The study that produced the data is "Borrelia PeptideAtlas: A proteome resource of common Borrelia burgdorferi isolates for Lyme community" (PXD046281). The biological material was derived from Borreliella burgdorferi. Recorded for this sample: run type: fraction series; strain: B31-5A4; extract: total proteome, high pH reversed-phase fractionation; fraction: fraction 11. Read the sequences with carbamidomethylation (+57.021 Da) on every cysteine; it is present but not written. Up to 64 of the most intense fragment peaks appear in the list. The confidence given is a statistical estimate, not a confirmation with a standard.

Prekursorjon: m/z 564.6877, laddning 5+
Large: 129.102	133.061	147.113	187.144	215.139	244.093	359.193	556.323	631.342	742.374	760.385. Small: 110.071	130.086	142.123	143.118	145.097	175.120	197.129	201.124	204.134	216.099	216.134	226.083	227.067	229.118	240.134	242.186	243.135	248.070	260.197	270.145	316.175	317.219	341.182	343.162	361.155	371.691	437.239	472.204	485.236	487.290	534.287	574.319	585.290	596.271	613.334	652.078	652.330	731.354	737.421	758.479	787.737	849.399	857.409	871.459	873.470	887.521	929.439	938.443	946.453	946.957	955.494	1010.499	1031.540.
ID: none found